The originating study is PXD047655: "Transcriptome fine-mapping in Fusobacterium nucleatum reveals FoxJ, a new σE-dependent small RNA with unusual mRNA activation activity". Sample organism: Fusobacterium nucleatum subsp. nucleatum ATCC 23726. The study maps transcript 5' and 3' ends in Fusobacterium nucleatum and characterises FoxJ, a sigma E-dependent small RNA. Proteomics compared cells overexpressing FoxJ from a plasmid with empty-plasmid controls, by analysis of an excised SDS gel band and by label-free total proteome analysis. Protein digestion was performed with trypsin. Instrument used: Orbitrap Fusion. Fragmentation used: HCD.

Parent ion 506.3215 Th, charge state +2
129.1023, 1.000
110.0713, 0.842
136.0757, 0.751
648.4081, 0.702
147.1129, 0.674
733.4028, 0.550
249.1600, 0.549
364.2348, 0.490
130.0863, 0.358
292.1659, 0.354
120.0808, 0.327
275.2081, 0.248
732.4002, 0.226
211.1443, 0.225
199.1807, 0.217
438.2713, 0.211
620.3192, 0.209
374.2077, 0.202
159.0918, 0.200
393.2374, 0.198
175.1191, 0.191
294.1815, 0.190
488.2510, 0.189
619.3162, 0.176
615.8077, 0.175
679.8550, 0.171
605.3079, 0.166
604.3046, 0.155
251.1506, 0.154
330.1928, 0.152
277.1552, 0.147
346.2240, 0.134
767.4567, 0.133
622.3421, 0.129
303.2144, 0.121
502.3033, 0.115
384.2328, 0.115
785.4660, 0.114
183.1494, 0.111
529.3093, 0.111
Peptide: ILHPIYKK, 99%
Calculated monoisotopic mass: 1010.6277 Da; Bonds covered: 5 of 7; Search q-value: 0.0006; From protein: Small ribosomal subunit protein uS17 (rpsQ, Q8RIG4); Position in protein: 29-36; Species: Fusobacterium nucleatum
Peaks accounted for:
147.1129  y1
275.2081  y2
438.2713  y3
648.4081  y5
785.4660  y6
393.2374  y6^2+
364.2348  b3
129.1023  y1-18
130.0863  y1-17
346.2240  b3-18
199.1807  a2
183.1494  int PI-28
211.1443  int PI
249.1600  int IY-28
251.1506  int LH
277.1552  int IY
292.1659  int YK
374.2077  int PIY
502.3033  int PIYK
110.0713  H immonium
136.0757  Y immonium